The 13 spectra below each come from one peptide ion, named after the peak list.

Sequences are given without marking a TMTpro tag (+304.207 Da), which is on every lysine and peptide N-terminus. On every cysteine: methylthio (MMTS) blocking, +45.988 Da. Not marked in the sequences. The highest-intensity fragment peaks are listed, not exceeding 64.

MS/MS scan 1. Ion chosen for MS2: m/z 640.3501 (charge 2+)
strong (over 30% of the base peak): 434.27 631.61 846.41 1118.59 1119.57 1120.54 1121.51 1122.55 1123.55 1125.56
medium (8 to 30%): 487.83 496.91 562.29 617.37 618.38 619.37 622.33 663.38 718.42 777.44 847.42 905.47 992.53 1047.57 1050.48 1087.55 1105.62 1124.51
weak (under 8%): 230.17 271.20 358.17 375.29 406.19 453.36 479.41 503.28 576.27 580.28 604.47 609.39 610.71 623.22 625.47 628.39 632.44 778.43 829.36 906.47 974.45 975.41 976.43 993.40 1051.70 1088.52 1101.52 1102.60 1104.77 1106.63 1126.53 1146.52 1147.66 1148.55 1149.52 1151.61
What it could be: {"EQTNQSLR": "99%"}
Mods: only the fixed ones | Neutral mass: 1278.686 Da | Residues the ladder does not order: none
Ions assigned:
ion	m/z
y2-NH3	271.20
y3-NH3	358.17
y3	375.29
a1	406.19
b1	434.27
y4	503.28
b2	562.29
y5	617.37
parent-H2O++	631.61
b3	663.38
y6	718.42
b4	777.44
b4 isotope	778.43
y7-NH3	829.36
y7	846.41
y7 isotope	847.42
b5	905.47
b5 isotope	906.47
b6-H2O	974.45
b6-NH3	975.41
b6-NH3 isotope	976.43
b6	992.53
b6 isotope	993.40
b7-H2O	1087.55
b7	1105.62
b7 isotope	1106.63

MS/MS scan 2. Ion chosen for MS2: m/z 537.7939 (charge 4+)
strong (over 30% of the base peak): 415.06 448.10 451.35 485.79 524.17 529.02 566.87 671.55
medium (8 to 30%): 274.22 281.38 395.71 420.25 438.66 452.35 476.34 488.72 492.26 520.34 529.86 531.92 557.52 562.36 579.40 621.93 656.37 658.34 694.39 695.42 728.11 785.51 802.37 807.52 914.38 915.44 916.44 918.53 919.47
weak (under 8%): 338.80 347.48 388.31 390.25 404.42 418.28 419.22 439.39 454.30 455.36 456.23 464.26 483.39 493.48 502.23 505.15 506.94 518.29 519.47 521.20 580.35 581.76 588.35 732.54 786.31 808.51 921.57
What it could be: {"RAEEADHEVLDQK": "99%"}
Mods: only the fixed ones | Neutral mass: 2147.146 Da | Residues the ladder does not order: R1-E4, A5-D6
Ions assigned:
ion	m/z
b4++	395.71
y4++	404.42
b8+++	415.06
b9+++	448.10
y1	451.35
y1 isotope	452.35
b10+++	485.79
b6++	488.72
b11+++	524.17
b7++	557.52
y2-NH3	562.36
b12+++	566.87
y2	579.40
y2 isotope	580.35
b8++	621.93
b9++	671.55
y3	694.39
y3 isotope	695.42
b10++	728.11
b11++	785.51
y4	807.52
y4 isotope	808.51

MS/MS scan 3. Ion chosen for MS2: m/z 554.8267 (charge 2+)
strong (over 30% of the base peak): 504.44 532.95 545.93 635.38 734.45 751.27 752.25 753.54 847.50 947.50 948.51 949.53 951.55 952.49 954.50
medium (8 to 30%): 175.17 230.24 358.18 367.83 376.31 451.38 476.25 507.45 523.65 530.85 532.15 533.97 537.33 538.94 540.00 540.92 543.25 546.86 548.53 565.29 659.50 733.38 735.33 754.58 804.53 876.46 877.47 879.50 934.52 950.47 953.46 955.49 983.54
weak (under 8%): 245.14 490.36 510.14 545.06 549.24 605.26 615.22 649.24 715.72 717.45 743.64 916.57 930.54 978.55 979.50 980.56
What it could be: {"AQMVLSR": "99%"}
Mods: only the fixed ones | Neutral mass: 1107.639 Da | Residues the ladder does not order: none
Ions assigned:
ion	m/z
y1	175.17
y2-NH3	245.14
y3-NH3 or y6-H2O++	358.18
b1	376.31
a2	476.25
b2	504.44
parent-H2O++	545.93
y5	605.26
b3	635.38
b4-NH3	717.45
y6	733.38
b4	734.45
b4 isotope	735.33
b5	847.50
b6-H2O	916.57
b6	934.52

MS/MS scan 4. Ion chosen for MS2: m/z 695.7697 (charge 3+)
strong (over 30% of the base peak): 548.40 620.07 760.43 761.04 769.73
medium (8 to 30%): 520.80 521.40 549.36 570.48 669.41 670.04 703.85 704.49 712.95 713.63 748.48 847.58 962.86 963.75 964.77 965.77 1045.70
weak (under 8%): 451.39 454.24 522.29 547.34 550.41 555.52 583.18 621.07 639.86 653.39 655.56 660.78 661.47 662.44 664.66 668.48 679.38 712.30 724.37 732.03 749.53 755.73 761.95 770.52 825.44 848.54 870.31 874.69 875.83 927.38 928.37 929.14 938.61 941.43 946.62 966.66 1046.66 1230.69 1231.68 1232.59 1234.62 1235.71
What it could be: {"MKGDVVVSLPK": "99%"}
Mods: only the fixed ones | Neutral mass: 2084.287 Da | Residues the ladder does not order: M1-D4
Ions assigned:
ion	m/z
y1	451.39
b4++	520.80
y2	548.40
y2 isotope	549.36
b5++	570.48
b6++	620.07
y3	661.47
y3 isotope	662.44
b7++	669.41
b8-H2O++	703.85
b8++	712.95
y4	748.48
y4 isotope	749.53
b9-H2O++	760.43
b9++	769.73
y5	847.58
y5 isotope	848.54
y6	946.62
y7	1045.70
y7 isotope	1046.66

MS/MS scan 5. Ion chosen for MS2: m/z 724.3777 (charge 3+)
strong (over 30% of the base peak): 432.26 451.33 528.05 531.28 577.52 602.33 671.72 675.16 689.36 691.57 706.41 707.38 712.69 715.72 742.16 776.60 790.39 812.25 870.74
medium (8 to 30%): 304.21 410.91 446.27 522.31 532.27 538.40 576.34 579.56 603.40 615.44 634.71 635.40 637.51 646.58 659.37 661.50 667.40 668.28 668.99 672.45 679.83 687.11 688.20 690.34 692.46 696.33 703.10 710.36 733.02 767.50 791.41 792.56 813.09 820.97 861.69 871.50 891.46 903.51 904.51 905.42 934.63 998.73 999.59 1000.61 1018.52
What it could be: {"ASIDEAYVDLTSAVQER": "99%"}
Mods: only the fixed ones | Neutral mass: 2170.111 Da | Residues the ladder does not order: A1-I3, D4-A6, Y7-V8, E16-R17
Ions assigned:
ion	m/z
y2	304.21
y3	432.26
y4	531.28
y4 isotope	532.27
b3	576.34
b8++	577.52
y5	602.33
y6	689.36
y6 isotope	690.34
b10++	691.57
b11++	742.16
b12-H2O++	776.60
y7	790.39
y7 isotope	791.41
b13++	820.97
b14++	870.74
b6	891.46
y8	903.51
b15++	934.63
y9	1018.52

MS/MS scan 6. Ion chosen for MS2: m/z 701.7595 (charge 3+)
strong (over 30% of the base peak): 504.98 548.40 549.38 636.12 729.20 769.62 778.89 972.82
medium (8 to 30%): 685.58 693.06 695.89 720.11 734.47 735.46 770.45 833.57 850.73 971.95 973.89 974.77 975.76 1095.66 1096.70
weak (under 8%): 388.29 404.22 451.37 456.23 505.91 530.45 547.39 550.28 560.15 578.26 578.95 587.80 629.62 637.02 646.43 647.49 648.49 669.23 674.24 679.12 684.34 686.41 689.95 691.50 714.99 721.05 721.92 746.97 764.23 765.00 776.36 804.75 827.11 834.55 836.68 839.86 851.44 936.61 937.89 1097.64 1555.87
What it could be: {"VKGDFDVSVPK": "99%"}
Mods: only the fixed ones | Neutral mass: 2102.257 Da | Residues the ladder does not order: G3-D4, F5-D6
Ions assigned:
ion	m/z
b1	404.22
y1	451.37
b4++	504.98
y2-H2O	530.45
y2	548.40
y2 isotope	549.38
b6++	636.12
y3	647.49
y3 isotope	648.49
b7++	685.58
parent-H2O+++	695.89
b8-H2O++	720.11
b8++	729.20
y4	734.47
b9-H2O++	769.62
b9++	778.89
b10++	827.11
y5	833.57
y5 isotope	834.55
b2	836.68
y10++	850.73
y7	1095.66
y7 isotope	1096.70
b9	1555.87

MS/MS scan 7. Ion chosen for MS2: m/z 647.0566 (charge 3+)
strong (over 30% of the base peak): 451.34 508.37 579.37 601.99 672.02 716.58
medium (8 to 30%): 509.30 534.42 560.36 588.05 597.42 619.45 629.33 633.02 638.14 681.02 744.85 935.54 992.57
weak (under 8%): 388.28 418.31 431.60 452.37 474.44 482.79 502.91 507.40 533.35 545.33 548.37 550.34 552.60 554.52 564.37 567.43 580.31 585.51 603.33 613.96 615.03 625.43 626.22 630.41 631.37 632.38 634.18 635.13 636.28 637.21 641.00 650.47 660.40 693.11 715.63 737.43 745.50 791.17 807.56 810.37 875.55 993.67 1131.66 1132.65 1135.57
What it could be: {"EIIFQGPISAAGK": "99%"}
Mods: only the fixed ones | Neutral mass: 1938.148 Da | Residues the ladder does not order: E1-I3
Ions assigned:
ion	m/z
y1	451.34
y1 isotope	452.37
y7++	474.44
y8++	502.91
y2	508.37
y2 isotope	509.30
b7++	545.33
y3	579.37
y3 isotope	580.31
b8++	601.99
y4	650.47
b3	660.40
b10-H2O++	672.02
b10++	681.02
b11++	716.58
y5	737.43
b4	807.56
b5	935.54
b6	992.57
b6 isotope	993.67
y9	1132.65

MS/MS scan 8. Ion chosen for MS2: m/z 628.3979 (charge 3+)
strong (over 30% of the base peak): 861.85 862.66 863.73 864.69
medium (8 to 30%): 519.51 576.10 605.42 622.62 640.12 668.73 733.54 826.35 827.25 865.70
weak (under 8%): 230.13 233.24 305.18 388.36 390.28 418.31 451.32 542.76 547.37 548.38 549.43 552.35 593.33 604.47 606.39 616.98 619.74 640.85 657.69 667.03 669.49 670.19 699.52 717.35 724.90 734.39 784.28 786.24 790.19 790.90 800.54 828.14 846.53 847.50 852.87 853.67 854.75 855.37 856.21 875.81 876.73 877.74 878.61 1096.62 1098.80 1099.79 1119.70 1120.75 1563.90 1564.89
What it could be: {"LEGELKGPK": "99%"}
Mods: only the fixed ones | Neutral mass: 1882.172 Da | Residues the ladder does not order: none
Ions assigned:
ion	m/z
b1	418.31
y1	451.32
y4++	519.51
b2	547.37
y2	548.38
y2 isotope	549.43
y5++	576.10
b3	604.47
y3	605.42
y3 isotope	606.39
parent-H2O+++	622.62
b6++	640.12
b7++	668.73
y8++ or b4	733.54
b5	846.53
b5 isotope	847.50

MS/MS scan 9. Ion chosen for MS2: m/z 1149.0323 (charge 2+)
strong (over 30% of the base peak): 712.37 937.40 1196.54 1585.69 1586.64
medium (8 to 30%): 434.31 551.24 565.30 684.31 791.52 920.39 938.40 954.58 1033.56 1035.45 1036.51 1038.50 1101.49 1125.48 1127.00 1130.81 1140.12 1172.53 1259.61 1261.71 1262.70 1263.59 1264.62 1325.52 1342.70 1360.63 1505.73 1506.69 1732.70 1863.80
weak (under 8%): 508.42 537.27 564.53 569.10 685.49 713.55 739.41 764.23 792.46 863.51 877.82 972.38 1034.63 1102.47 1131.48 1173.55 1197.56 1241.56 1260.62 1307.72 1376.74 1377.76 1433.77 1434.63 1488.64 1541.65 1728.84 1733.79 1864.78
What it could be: {"EMFPYEASTPTGISASCR": "99%"}
Mods: only the fixed ones | Neutral mass: 2296.050 Da | Residues the ladder does not order: P10-T11, G12-I13, S14-R18
Ions assigned:
ion	m/z
b1	434.31
a2	537.27
y5-H2O	551.24
b2	565.30
y5	569.10
a3	684.31
b3	712.37
b3 isotope	713.55
y7	739.41
b4-H2O	791.52
b4-H2O isotope	792.46
y9-NH3	920.39
y9	937.40
y9 isotope	938.40
b5-H2O	954.58
b5	972.38
y10	1038.50
b6	1101.49
b6 isotope	1102.47
y11	1125.48
parent-H2O++	1140.12
b7	1172.53
b7 isotope	1173.55
y12	1196.54
y12 isotope	1197.56
b8-H2O	1241.56
b8	1259.61
b8 isotope	1260.62
y13	1325.52
b9-H2O	1342.70
b9	1360.63
y14	1488.64
y15	1585.69
y15 isotope	1586.64
b13	1728.84
y16	1732.70
y16 isotope	1733.79
y17	1863.80
y17 isotope	1864.78

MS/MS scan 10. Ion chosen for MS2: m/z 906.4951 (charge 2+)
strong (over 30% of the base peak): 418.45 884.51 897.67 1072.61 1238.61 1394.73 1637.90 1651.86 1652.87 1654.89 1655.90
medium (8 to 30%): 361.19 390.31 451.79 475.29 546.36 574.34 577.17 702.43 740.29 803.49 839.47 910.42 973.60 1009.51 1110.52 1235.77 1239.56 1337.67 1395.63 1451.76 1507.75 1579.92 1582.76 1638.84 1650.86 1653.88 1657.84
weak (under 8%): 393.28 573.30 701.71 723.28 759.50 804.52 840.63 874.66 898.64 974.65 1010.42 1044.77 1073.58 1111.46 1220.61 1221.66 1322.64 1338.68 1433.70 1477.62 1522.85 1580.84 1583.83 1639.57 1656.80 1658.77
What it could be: {"LGVQTVAVYSEADR": "99%"}
Mods: only the fixed ones | Neutral mass: 1810.976 Da | Residues the ladder does not order: none
Ions assigned:
ion	m/z
y3	361.19
a1	390.31
b1	418.45
b2	475.29
a3	546.36
b3	574.34
y5	577.17
b4	702.43
y6-NH3	723.28
y6	740.29
b5	803.49
b5 isotope	804.52
y7	839.47
y7 isotope	840.63
a6	874.66
b6-H2O	884.51
parent-H2O++	897.67
y8	910.42
b7	973.60
b7 isotope	974.65
y9	1009.51
y9 isotope	1010.42
a8	1044.77
b8	1072.61
b8 isotope	1073.58
y10	1110.52
y10 isotope	1111.46
y11-H2O	1220.61
b9	1235.77
y11	1238.61
y11 isotope	1239.56
b10	1322.64
y12	1337.67
y12 isotope	1338.68
y13	1394.73
y13 isotope	1395.63
b11-H2O	1433.70
b11	1451.76
b12	1522.85
b13	1637.90
b13 isotope	1638.84

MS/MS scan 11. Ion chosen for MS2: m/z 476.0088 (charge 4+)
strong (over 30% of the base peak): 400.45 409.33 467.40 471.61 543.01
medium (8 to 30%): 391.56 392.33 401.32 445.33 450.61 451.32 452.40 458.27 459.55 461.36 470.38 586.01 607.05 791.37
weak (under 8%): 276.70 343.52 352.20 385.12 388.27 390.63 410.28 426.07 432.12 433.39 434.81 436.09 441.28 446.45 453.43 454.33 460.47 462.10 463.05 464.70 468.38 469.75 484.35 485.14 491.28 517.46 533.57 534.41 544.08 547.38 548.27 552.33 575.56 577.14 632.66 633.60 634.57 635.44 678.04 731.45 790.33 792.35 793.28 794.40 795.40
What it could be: {"QNPSHTDQHTK": "99%"}
Mods: only the fixed ones | Neutral mass: 1900.006 Da | Residues the ladder does not order: Q1-N2, P3-S4, H5-D7
Ions assigned:
ion	m/z
y4++	409.33
b9+++	450.61
y1	451.32
parent-H2O++++	471.61
b7++	543.01
b2	547.38
y2	552.33
y7++	586.01
b8++	607.05
b4	731.45

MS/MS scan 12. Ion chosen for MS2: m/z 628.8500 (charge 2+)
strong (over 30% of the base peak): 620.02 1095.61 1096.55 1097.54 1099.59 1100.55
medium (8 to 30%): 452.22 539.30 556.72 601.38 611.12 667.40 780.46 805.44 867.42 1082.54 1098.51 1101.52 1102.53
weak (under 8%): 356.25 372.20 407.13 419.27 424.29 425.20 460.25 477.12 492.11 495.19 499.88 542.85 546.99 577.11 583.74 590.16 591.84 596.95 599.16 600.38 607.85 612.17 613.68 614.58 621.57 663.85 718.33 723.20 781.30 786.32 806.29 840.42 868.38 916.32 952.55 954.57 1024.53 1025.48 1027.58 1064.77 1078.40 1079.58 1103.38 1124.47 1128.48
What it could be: {"FSQISSQR": "99%"}
Mods: only the fixed ones | Neutral mass: 1255.685 Da | Residues the ladder does not order: none
Ions assigned:
ion	m/z
y3-H2O	372.20
a1	424.29
b1	452.22
y4-NH3	460.25
b2	539.30
parent-H2O++	620.02
b3	667.40
y6	718.33
b4	780.46
b4 isotope	781.30
y7	805.44
y7 isotope	806.29
b5	867.42
b5 isotope	868.38
b6	954.57
b7	1082.54

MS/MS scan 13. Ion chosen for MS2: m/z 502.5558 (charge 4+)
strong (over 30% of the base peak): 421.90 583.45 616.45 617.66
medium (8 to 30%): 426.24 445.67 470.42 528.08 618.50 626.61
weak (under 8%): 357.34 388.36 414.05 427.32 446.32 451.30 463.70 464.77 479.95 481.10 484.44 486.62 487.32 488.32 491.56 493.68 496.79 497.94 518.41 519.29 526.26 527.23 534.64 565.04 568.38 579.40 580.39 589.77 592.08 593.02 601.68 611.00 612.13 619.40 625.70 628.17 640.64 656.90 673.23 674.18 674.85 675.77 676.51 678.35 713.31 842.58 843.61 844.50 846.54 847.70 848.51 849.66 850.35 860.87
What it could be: {"TTKPEFLRPGPR": "98%"}
Mods: only the fixed ones | Neutral mass: 2006.194 Da | Residues the ladder does not order: T1-K3, P4-E5, F6-R8, P9-R12
Ions assigned:
ion	m/z
y7++	421.90
y4	426.24
y4 isotope	427.32
b3++	470.42
b8+++	528.08
b5++	583.45

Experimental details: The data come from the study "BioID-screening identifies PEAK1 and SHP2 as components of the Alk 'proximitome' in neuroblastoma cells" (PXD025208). Sampled organism(s): Homo sapiens. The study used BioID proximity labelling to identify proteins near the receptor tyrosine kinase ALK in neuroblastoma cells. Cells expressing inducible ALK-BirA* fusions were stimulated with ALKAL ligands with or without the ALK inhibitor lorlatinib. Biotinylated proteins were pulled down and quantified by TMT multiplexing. Streptavidin pull-down of biotinylated proteins, on-bead LysC/trypsin digestion, TMTpro 16-plex labelling, high-pH reversed-phase fractionation into 5 fractions; nanoLC C18 on Orbitrap Fusion Lumos, SPS-MS3 reporter quantitation. Conditions of this sample: strain: neuroblastoma cell line expressing inducible ALK-BirA*; material: cells; extract: streptavidin pull-down of biotinylated proteins. Proteolysis was carried out with trypsin. Peptides were fragmented with CID and the spectra were recorded on Orbitrap Fusion Lumos. Low-resolution MS/MS; allow 0.5 m/z on fragment masses.